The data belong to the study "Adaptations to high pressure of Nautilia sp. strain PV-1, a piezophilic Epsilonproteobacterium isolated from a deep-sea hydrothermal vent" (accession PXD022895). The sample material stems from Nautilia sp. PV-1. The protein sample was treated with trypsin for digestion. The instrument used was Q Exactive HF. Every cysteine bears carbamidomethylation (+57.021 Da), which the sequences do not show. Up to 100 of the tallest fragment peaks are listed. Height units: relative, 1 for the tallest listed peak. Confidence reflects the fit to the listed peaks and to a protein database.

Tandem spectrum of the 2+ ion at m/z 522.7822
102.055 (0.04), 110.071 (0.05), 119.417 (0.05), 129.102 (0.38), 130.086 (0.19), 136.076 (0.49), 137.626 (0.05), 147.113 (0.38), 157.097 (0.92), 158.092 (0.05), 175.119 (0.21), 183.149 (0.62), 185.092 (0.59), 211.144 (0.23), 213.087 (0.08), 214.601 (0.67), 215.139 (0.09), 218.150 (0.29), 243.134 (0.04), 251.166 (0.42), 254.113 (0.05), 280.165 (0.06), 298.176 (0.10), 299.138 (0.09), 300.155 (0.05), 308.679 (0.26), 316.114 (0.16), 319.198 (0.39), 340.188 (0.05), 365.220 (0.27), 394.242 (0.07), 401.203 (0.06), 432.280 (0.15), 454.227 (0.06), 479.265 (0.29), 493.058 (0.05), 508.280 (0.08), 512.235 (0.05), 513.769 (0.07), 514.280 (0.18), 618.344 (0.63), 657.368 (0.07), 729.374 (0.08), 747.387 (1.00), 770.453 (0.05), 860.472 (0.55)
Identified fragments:
| m/z | ion |
|---|---|
| 147.113 | y1 |
| 218.150 | y2 |
| 319.198 | y3 |
| 432.280 | y4 |
| 618.344 | y6 |
| 747.387 | y7 |
| 860.472 | y8 |
| 479.265 | y9(2+) |
| 185.092 | b2 |
| 298.176 | b3 |
| 129.102 | y1-H2O |
| 130.086 | y1-NH3 |
| 729.374 | y7-H2O |
| 280.165 | b3-H2O |
| 157.097 | a2 |
| 183.149 | int. PI-CO |
| 211.144 | int. PI |
| 215.139 | int. IT |
| 243.134 | int. IE |
| 300.155 | int. IEG |
| 316.114 | int. EGE |
| 340.188 | int. PIE |
| 401.203 | int. GEIT |
| 102.055 | immonium E |
Putative IDs:
1. SPIEGEITAK (confidence 0.99)
Matched intensity: 68% | Bonds covered: 8 of 9 | Source protein: Phosphatidylserine decarboxylase homolog (NAMH_0137, B9L7G6) | Measured neutral mass: 1043.550 Da